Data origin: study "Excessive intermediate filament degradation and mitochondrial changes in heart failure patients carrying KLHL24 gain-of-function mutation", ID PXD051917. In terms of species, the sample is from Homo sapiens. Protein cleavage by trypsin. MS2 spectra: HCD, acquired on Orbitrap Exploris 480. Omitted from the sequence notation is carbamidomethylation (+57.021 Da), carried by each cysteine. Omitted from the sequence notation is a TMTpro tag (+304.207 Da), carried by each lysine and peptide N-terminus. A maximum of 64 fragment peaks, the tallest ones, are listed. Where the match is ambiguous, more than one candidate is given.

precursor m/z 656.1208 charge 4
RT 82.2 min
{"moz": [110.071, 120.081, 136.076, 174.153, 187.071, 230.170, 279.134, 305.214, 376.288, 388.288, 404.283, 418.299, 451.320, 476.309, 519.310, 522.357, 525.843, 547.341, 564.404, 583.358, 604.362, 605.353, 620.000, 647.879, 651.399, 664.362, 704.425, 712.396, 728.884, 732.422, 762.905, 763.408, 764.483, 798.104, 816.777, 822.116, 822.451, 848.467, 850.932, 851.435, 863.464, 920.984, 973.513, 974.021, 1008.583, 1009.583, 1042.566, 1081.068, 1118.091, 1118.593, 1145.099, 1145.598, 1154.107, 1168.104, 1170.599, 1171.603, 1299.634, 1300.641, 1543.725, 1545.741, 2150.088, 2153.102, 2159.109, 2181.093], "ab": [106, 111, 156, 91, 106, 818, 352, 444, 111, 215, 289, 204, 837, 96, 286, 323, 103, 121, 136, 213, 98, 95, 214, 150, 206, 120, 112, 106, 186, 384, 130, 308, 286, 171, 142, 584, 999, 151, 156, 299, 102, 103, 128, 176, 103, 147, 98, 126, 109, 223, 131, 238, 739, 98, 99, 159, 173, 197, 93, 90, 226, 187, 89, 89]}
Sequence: VDKVDEERYDIEAK 99%
Mods: only the fixed ones; Precursor error: +0.4 ppm; Explained intensity: 32%; Bonds covered: 12 of 13; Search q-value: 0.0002; From protein: Troponin I, cardiac muscle (TNNI3, P19429); Location: 104-117; Protein's organism: Homo sapiens; Precursor neutral mass: 2620.454 Da
Annotated peaks:
451.320  y1
305.214  intact tag
522.357  y2
404.283  b1
519.310  b2
764.483  y4
620.000  b10^3+
583.358  b5^2+
651.399  y3
728.884  y9^2+
136.076  Imm-Y
647.879  b6^2+
664.362  y8^2+
376.288  a1
712.396  b7^2+
920.984  b10-NH3^2+
525.843  b4^2+
863.464  b9-NH3^2+
1042.566  y6
476.309  b3^2+